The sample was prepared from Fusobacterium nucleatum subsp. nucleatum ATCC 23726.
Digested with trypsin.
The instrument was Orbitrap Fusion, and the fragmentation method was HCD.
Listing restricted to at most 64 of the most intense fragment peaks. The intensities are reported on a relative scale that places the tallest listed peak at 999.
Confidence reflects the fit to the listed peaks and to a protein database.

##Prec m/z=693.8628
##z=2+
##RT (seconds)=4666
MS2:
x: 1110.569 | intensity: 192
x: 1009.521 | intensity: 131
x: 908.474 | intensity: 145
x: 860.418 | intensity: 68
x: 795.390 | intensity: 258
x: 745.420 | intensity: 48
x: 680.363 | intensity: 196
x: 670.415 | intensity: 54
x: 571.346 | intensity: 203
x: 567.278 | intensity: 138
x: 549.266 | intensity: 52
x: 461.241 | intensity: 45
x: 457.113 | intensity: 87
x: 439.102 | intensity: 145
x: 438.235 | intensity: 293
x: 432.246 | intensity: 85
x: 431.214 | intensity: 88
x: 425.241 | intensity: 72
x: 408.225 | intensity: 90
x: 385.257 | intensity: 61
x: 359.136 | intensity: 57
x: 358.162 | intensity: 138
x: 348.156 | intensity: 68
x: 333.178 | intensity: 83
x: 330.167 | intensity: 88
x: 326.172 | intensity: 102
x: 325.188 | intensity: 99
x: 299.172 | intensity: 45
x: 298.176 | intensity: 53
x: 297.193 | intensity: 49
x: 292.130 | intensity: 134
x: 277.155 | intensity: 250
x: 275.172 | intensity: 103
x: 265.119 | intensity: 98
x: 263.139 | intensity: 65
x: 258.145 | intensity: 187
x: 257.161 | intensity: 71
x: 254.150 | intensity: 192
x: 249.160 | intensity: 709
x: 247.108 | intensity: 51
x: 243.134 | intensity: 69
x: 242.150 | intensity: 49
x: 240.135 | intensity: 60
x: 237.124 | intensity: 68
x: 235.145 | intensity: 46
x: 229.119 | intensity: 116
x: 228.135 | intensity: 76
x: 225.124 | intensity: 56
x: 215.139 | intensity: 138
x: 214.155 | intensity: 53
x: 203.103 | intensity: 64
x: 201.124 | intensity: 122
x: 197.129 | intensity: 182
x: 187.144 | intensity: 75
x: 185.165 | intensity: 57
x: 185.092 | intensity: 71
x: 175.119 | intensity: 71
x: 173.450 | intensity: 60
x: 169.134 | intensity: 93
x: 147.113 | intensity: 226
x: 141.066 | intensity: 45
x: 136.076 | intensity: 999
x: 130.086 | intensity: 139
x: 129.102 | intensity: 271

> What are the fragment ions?
147.113,y(1) +K
275.172,y(2) +Q
438.235,y(3) +Y
567.278,y(4) +E
680.363,y(5) +L
795.390,y(6) +D
908.474,y(7) +I
1009.521,y(8) +T
1110.569,y(9) +T
277.155,b(2) +IY
129.102,y(1)-18
130.086,y(1)-17
257.161,y(2)-18
258.145,y(2)-17
549.266,y(4)-18
461.241,b(4)-18
249.160,a(2)
185.092,internal TT-18
187.144,internal TI-28
197.129,internal TI-18
201.124,internal ID-28
203.103,internal TT
215.139,internal TI
225.124,internal LE-18
229.119,internal ID
237.124,internal YT-28
243.134,internal LE
247.108,internal YT-18
265.119,internal YT
292.130,internal YQ
330.167,internal TID
358.162,internal DLE
431.214,internal TTID
136.076,Imm-Y

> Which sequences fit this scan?
IYTTIDLEYQK (confidence 0.99)

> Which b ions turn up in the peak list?
b2.

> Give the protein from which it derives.
Penicillin-binding protein, 1A family (HMPREF0397_2079, D5RFU4), residues 306 to 316.